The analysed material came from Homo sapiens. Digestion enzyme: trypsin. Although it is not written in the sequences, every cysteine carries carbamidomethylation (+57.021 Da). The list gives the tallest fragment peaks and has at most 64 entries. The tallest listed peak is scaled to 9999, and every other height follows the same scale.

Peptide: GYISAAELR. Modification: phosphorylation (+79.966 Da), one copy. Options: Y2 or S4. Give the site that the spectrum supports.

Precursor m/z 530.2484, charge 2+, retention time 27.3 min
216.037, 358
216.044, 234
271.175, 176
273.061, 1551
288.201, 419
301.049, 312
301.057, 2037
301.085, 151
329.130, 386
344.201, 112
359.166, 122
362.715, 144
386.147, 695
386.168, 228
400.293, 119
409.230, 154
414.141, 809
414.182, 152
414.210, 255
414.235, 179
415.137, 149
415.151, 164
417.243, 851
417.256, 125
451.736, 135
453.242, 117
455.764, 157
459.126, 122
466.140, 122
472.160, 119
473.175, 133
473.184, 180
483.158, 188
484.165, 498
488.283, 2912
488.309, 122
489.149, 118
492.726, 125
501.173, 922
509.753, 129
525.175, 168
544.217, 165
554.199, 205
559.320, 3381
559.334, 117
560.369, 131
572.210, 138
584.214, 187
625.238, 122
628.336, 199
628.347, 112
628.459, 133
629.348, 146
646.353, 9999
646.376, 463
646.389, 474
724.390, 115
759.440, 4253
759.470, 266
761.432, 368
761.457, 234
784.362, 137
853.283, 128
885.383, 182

Ion(s) b2 at 301.057, y6 at 646.353 and y7 at 759.440: match for Y2, no match for S4. Site: Y2. Peptide: GY(ph)ISAAELR.

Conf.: 99%
Marked peaks: y2-17 = 271.175; a2 = 273.061; y2 = 288.201; b2 = 301.057; a3 = 386.147; b3 = 414.141; y3 = 417.243; a4 = 473.175; b4-18 = 483.158; y4 = 488.283; y8-18^2+ = 492.726; b4 = 501.173; a5 = 544.217; b5-18 = 554.199; y5 = 559.320; b5 = 572.210; b6-18 = 625.238; y6-18 = 628.336; y6 = 646.353; y7 = 759.440; b8 = 885.383